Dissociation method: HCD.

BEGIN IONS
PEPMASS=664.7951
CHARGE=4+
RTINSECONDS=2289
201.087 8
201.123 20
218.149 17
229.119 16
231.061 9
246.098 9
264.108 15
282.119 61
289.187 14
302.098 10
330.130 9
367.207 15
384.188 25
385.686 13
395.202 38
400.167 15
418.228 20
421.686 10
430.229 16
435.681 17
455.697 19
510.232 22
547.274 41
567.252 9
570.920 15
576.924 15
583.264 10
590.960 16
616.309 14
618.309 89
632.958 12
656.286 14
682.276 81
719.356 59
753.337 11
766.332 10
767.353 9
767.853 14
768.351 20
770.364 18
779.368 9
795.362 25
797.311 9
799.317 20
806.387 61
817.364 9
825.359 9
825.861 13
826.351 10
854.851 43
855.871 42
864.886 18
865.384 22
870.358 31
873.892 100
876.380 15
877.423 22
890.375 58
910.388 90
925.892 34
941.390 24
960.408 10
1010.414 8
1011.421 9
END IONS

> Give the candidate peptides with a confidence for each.
GSHLN(deam)GDLDPDDREEGAASTAEEAAK, probability 99%

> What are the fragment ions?
201.087 (int. AE); 201.123 (y2-NH3+); 218.149 (y2+); 229.119 (int. LN(deam)); 231.061 (int. DD); 264.108 (b3-H2O+); 282.119 (b3+); 289.187 (y3+); 330.130 (int. AEE); 367.207 (a4+); 395.202 (b4+); 418.228 (y4+); 455.697 (b9++); 510.232 (b5+); 547.274 (y5+); 567.252 (b6+); 618.309 (y6+); 682.276 (b7+); 719.356 (y7+); 767.853 (y15++); 768.351 (y15++ 13C); 795.362 (b8+); 806.387 (y8+); 825.359 (y16++); 825.861 (y16++ 13C); 826.351 (b15++); 854.851 (b16++); 864.886 (y17-H2O++); 865.384 (y17-NH3++); 873.892 (y17++); 877.423 (y9+); 890.375 (b17++); 910.388 (b9+); 925.892 (b18++); 960.408 (b19-H2O++); 1011.421 (b20-NH3++)

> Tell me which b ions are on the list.
b3, b4, b5, b6, b7, b8, b9, b15, b16, b17 and b18.